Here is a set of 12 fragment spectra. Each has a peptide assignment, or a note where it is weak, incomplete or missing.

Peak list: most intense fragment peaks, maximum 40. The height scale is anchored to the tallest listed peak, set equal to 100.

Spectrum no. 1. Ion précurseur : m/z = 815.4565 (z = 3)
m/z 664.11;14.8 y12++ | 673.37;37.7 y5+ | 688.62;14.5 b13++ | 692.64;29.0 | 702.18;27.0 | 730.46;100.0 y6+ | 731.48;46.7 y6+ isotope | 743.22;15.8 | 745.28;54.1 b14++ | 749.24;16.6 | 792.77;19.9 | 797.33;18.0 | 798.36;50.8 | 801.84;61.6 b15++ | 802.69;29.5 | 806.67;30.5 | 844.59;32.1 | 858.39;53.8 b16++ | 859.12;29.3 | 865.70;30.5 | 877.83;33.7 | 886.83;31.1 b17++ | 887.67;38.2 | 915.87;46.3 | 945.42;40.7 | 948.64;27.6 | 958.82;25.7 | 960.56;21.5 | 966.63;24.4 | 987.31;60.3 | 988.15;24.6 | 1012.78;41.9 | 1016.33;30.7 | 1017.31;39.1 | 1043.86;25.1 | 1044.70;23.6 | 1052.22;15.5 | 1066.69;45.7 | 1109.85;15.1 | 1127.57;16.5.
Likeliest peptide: IQANHQITPDSIGLILGFLVER[Label:13C(6)15N(4)]
Estimated probability: 0.35
Other possibilities: none in contention

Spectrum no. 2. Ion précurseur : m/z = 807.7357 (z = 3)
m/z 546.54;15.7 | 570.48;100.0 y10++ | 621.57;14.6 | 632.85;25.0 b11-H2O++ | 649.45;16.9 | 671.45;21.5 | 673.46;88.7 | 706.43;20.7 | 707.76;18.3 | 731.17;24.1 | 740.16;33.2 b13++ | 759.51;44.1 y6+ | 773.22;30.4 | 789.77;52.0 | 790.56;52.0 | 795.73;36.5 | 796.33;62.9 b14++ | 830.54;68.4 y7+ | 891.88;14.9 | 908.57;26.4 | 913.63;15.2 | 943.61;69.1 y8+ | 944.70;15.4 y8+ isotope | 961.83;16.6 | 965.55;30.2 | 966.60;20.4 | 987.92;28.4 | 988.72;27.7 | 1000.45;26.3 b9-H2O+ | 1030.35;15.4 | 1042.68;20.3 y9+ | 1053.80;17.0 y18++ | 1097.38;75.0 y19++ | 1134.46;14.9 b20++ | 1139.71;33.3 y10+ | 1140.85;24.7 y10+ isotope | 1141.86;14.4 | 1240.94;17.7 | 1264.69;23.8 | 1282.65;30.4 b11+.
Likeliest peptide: EVSMGYDHVYTPVLANVDLYK[Label:13C(6)15N(2)]
Estimated probability: 0.99
Other possibilities: none in contention

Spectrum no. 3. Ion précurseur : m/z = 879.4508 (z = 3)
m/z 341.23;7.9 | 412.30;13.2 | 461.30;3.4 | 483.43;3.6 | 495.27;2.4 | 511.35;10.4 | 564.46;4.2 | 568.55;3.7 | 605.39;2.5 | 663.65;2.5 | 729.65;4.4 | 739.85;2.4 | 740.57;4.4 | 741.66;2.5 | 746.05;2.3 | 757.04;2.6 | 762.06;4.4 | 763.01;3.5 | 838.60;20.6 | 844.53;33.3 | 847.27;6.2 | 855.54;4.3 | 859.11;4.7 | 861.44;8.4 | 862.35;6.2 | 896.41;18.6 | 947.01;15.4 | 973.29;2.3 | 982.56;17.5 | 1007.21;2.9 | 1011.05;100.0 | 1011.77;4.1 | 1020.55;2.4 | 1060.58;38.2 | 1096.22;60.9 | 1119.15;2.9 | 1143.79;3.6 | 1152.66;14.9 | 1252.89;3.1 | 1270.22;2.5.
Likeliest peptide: unassigned

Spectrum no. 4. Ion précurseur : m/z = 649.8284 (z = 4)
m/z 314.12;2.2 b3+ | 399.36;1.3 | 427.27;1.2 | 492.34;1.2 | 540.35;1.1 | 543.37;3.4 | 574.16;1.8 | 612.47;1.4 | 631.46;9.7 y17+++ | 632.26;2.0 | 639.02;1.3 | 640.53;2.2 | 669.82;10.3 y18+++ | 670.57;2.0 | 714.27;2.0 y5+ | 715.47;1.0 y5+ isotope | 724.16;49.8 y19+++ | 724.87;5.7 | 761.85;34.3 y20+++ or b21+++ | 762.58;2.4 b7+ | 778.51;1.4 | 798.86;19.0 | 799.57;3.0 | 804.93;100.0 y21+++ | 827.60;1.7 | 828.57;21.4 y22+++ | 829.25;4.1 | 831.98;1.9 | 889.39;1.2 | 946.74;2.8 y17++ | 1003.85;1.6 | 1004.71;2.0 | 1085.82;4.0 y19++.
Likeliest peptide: LAEIYDGDTSK[Label:13C(6)15N(2)]VELAGVLHDFC[Carbamidomethyl]K[Label:13C(6)15N(2)]
Estimated probability: 0.99
Other possibilities: none in contention

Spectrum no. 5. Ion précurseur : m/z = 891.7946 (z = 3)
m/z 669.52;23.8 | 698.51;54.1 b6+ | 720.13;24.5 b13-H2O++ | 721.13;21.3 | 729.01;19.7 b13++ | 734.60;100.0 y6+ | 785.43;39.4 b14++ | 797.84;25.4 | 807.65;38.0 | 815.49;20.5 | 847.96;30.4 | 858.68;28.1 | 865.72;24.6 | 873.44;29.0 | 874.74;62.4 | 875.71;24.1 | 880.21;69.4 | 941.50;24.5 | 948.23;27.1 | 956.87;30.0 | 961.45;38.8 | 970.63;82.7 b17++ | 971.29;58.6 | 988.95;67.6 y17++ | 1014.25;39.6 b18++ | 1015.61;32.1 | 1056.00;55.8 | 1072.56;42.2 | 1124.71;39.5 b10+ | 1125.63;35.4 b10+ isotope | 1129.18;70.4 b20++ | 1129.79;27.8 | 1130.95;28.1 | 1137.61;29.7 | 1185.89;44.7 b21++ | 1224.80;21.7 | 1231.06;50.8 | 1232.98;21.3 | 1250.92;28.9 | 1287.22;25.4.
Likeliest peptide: VKNGLE[Carbamidomethyl]PTEVANFLEQLSTEIER
Estimated probability: 0.15
Other possibilities: VK[Carbamidomethyl]NGLEPTEVANFLEQLSTEIER [0.15]
Same sequence; the site is what is uncertain.

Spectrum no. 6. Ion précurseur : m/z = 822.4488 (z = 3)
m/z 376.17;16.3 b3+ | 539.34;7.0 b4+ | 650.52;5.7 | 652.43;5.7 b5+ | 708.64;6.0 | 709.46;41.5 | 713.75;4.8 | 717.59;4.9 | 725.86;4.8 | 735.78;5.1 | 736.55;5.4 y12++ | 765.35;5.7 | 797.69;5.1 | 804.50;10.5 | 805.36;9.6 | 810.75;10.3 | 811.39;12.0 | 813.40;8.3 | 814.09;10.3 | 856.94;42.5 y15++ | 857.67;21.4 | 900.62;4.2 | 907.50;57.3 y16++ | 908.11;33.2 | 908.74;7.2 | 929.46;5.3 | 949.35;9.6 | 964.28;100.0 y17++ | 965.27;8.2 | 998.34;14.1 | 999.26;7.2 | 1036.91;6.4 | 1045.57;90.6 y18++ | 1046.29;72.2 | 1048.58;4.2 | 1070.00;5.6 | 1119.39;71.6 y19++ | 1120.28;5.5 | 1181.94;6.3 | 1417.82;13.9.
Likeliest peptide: NNFYITPSGMLTK[Label:13C(6)15N(2)]PQFDLVK[Label:13C(6)15N(2)]K[Label:13C(6)15N(2)]
Estimated probability: 0.90
Other possibilities: none in contention

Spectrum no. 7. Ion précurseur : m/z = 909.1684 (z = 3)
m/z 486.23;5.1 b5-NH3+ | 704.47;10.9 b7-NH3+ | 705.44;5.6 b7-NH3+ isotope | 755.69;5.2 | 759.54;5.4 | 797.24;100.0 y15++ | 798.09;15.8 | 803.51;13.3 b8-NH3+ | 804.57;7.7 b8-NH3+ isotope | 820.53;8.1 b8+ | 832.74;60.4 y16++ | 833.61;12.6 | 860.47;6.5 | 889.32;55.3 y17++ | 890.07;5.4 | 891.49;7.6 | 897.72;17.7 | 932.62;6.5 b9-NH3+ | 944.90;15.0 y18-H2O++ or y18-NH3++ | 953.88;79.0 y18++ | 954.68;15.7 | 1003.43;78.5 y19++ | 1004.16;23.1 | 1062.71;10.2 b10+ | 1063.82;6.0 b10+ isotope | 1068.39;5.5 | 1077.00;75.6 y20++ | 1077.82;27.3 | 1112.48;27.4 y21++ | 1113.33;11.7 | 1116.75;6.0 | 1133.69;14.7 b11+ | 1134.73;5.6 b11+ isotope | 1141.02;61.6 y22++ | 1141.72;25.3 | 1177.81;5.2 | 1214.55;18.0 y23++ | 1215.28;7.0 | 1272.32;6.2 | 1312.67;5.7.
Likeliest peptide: LANFGAFVEIAPGVQGLVHISEIAHK[Label:13C(6)15N(2)]
Estimated probability: 0.90
Other possibilities: none in contention

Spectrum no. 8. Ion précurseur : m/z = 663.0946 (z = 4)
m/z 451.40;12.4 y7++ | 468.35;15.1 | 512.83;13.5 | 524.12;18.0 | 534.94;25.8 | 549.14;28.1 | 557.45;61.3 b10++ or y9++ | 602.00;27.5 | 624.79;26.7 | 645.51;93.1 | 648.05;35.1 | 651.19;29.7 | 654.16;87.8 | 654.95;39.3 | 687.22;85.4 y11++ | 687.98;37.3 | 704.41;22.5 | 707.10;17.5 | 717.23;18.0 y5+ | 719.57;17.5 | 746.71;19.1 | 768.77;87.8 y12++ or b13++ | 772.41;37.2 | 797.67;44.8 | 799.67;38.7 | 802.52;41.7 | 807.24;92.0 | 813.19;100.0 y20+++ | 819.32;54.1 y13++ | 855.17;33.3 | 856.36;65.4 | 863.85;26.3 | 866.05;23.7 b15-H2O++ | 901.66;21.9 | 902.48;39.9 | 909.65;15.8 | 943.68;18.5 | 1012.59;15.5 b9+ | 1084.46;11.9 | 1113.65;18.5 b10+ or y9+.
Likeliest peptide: VLIK[Label:13C(6)15N(2)]NDGTYTYFLPDIAYHFDK[Label:13C(6)15N(2)]
Estimated probability: 0.90
Other possibilities: none in contention

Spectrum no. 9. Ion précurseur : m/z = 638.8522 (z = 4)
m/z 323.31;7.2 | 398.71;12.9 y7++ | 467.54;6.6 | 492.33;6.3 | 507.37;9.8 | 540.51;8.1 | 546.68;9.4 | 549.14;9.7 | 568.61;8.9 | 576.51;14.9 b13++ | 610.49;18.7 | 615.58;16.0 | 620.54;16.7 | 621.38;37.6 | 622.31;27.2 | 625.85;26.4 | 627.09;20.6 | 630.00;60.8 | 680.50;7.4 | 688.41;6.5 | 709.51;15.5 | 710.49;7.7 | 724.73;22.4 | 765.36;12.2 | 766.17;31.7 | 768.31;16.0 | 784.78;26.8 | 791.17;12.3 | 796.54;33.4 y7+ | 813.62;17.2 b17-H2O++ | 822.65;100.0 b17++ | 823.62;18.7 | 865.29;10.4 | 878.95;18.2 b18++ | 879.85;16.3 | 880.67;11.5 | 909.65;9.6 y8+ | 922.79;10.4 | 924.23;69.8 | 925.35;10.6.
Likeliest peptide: VLVVGASGSGK[Label:13C(6)15N(2)]STFANC[Carbamidomethyl]INGLIPFK[Label:13C(6)15N(2)]
Estimated probability: 0.25
Other possibilities: none in contention

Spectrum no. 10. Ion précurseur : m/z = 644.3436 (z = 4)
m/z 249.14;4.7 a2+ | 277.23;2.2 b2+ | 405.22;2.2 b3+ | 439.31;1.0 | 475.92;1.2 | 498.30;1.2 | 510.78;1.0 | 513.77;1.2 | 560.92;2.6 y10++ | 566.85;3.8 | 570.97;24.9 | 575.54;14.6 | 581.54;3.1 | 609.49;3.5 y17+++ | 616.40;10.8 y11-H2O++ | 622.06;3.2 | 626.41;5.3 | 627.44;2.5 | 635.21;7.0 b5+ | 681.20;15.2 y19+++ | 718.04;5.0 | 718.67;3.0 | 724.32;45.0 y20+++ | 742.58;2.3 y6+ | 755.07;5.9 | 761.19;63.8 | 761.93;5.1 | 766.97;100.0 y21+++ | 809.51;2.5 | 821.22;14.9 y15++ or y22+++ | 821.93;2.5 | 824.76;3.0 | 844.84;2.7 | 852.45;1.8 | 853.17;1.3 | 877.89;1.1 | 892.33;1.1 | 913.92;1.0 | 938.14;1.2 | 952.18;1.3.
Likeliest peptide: LYQETNANAIK[Label:13C(6)15N(2)]AEGAHITPFIEK[Label:13C(6)15N(2)]
Estimated probability: 0.90
Other possibilities: none in contention

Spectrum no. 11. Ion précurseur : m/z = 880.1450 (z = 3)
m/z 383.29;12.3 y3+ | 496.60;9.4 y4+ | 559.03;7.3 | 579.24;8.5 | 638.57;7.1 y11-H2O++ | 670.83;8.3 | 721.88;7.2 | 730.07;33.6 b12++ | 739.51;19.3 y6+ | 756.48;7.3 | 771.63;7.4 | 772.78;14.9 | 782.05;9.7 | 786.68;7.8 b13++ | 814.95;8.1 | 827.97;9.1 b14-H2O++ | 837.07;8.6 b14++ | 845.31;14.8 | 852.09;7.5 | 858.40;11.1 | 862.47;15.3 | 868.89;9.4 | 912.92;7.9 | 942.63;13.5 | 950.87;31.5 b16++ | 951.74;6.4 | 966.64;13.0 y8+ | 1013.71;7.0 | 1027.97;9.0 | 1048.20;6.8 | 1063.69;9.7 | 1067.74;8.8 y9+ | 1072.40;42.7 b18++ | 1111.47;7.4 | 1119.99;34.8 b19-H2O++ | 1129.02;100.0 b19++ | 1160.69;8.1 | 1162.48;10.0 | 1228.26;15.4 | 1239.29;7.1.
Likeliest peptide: YILGQDK[Label:13C(6)15N(2)]YQVELLTNLDQLPTR[Label:13C(6)15N(4)]
Estimated probability: 0.90
Other possibilities: none in contention

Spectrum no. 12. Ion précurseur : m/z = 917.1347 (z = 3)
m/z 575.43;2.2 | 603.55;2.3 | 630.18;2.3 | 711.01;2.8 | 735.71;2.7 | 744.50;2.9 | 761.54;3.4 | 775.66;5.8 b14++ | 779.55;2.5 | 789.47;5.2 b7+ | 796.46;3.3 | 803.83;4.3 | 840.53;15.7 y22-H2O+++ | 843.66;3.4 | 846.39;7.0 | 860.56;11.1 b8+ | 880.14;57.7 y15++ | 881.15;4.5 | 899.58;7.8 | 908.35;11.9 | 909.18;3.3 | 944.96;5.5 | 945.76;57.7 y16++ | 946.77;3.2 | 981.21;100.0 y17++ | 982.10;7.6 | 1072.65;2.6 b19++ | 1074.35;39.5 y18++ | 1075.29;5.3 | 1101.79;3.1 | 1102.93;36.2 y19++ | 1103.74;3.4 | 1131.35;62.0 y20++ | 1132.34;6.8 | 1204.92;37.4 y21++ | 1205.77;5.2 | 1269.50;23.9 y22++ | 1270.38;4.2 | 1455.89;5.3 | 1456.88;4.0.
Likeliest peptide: IVEFGGWAMPVQFSSIK[Label:13C(6)15N(2)]EEHNAVR[Label:13C(6)15N(4)]
Estimated probability: 0.90
Other possibilities: none in contention

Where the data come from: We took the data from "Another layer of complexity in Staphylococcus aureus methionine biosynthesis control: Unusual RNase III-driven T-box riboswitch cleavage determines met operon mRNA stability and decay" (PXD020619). Origin (species): Staphylococcus aureus subsp. aureus str. Newman. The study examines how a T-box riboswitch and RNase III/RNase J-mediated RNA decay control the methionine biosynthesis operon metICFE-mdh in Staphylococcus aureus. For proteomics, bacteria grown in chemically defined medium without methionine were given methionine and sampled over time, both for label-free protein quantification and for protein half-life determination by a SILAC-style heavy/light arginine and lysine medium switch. Enzyme used for proteolysis: trypsin. Expect fragment mass errors of up to 0.5 m/z.